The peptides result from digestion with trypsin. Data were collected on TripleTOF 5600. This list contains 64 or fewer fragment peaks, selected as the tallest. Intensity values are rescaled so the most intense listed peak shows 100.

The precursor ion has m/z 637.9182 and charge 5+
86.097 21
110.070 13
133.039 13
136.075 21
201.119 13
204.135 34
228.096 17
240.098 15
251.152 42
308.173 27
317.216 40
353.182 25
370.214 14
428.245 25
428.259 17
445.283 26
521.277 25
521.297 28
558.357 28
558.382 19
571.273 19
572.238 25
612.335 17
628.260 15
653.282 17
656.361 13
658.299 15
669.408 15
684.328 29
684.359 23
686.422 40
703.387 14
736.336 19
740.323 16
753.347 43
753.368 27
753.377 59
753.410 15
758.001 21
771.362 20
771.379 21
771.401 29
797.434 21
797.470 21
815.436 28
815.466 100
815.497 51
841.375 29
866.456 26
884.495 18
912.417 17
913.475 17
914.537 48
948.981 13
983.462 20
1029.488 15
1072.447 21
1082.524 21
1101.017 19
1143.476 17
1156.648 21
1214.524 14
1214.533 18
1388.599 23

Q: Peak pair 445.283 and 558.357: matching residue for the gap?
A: A difference of 113.074 is observed; it matches leucine or isoleucine (L/I), residue mass 113.084.

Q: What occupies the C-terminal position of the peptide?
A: Residue: lysine (K).

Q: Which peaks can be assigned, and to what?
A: {"204.135": "y2 +GK", "317.216": "y3 +L", "445.283": "y4 +Q", "558.357": "y5 +I", "686.422": "y6 +Q", "815.466": "y7 +E", "914.537": "y8 +V", "1156.648": "y11 +GNA", "913.475": "y17(2+)", "948.981": "y18(2+) +A", "251.152": "b2 +IH", "308.173": "b3 +G", "521.277": "b5 +VN", "684.359": "b6 +Y", "771.379": "b7 +S", "1101.017": "b21(2+)", "758.001": "b22(3+) +A", "428.245": "y4-NH3", "753.368": "b7-H2O", "866.456": "b8-H2O", "86.097": "imm. L/I", "110.070": "imm. H", "136.075": "imm. Y"}

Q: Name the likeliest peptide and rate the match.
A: IHGVNYSISSAC(+57.02)ATSAHC(+57.02)IGNAVEQIQLGK, probability 99%

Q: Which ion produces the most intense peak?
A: m/z 815.466: y7, the last 7 residues (EQIQLGK), charge 1+.

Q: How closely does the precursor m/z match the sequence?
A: The theoretical m/z is 637.9151, which gives an error of +4.8 ppm.

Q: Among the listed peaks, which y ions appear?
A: y2, y3, y4, y5, y6, y7, y8, y11, y17 and y18.